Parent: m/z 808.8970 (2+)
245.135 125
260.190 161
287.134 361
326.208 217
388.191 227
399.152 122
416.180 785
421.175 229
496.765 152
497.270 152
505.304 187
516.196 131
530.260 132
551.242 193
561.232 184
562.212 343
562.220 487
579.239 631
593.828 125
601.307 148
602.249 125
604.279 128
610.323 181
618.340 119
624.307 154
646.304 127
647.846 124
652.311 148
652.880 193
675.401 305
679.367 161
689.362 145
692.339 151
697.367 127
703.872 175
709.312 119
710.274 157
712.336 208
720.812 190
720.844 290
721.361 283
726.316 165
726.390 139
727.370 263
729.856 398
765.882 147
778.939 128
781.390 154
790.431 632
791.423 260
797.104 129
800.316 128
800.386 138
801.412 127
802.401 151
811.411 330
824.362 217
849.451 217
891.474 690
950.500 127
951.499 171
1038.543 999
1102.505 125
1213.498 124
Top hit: SAQEYFTDGITASVK [very high]
Modified residues: none
Chemical formula: C71H109N17O26
Share of listed intensity explained: 44%
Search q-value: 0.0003
Assigned peaks:
675.401 y7
790.431 y8
891.474 y9
1038.543 y10
601.307 y11++
729.856 y13++
287.134 b3
416.180 b4
579.239 b5
726.316 b6
720.844 y13-H2O++
399.152 b4-NH3
561.232 b5-H2O
562.212 b5-NH3
551.242 a5
800.386 parent-NH3++

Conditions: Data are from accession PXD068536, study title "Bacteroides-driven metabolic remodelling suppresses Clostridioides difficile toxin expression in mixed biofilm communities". The sample is from Phocaeicola dorei CL02T00C15. The sample: strain: CL02T00C15; medium: SAB+ broth. Digestion enzyme: trypsin. Data acquired on timsTOF Pro.